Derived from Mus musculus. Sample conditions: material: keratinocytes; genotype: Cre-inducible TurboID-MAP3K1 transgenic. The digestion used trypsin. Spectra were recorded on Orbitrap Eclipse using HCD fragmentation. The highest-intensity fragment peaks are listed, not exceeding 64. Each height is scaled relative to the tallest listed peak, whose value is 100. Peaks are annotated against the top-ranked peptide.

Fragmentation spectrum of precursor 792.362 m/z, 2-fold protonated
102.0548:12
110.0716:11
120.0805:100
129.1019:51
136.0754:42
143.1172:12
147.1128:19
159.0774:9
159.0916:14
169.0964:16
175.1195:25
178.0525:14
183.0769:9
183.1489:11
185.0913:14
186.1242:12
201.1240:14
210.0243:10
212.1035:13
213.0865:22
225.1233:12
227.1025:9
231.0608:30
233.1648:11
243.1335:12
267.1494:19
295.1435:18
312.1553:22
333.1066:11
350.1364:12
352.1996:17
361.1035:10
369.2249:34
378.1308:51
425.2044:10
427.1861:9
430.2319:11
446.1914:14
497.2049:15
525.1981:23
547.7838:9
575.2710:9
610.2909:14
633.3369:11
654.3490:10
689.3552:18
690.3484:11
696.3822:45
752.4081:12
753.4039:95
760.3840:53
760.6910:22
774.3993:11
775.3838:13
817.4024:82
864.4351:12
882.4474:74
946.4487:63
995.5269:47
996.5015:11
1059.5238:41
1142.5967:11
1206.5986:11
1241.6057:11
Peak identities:
120.0805: immonium F
753.4039: y7-CH4SO
817.4024: y7
882.4474: y8-CH4SO
946.4487: y8
760.3840: y6
378.1308: b3
995.5269: y9-CH4SO
696.3822: y6-CH4SO
1059.5238: y9
369.2249: y3
231.0608: b2
175.1195: y1
525.1981: b4
352.1996: y3-NH3
497.2049: a4
350.1364: a3
102.0548: immonium E
1142.5967: y10-CH4SO
1206.5986: y10
Best hit: (+27.99)-SDFFLEGPFM(+15.99)PPR - 60% or S(+27.99)DFFLEGPFM(+15.99)PPR - 25% or another sequence or form - 15%
Same sequence; the site is what is uncertain.